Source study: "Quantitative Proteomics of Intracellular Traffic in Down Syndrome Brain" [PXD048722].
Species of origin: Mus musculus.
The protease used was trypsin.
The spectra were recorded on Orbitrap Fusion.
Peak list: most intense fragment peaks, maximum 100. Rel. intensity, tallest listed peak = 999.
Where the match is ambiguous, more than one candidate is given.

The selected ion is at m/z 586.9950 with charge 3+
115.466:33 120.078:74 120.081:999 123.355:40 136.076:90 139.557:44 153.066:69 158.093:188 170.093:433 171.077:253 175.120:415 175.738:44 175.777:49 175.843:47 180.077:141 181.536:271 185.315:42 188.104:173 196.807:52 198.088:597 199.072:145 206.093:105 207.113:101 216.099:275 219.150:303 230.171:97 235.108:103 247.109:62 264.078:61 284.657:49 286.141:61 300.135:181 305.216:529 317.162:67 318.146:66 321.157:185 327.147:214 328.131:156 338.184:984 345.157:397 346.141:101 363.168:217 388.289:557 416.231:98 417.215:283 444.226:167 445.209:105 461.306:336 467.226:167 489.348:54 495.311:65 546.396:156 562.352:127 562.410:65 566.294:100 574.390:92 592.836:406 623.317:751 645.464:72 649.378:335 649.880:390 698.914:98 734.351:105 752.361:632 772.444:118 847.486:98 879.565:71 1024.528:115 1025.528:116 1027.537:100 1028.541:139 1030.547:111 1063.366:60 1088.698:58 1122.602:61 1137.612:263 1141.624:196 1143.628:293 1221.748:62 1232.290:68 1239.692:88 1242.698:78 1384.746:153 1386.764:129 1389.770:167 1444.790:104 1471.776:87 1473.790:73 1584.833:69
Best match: QSFVLK(tmtpro)EGVEYR (0.99)
Formula: C74[13C]7H128N18[15N]2O23
Monoisotopic mass: 1757.9637 Da
Mass error: -0.3 ppm
Share of listed intensity explained: 57%
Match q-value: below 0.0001
Taxon: Mus musculus
Precursor neutral mass: 1757.963 Da
Peak assignments:
120.081  imm(F)
136.076  imm(Y)
158.093  y1-NH3
175.120  y1
188.104  a2
198.088  b2-H2O
199.072  b2-NH3
207.113  int(SF-CO)
216.099  b2
235.108  int(SF)
286.141  int(EGV)
305.216  cleaved tag
321.157  y2-NH3
338.184  y2
345.157  b3-H2O
346.141  b3-NH3
363.168  b3
444.226  b4-H2O
445.209  b4-NH3
467.226  y3
495.311  b6-H2O 2+
546.396  int(LK(tmtpro))
562.352  int(K(tmtpro)E)
566.294  y4
592.836  y7 2+
623.317  y5
645.464  int(VLK(tmtpro))
649.378  y8 2+
649.880  y8 2+ isotope
698.914  y9 2+
734.351  y6-H2O
752.361  y6
772.444  y10 2+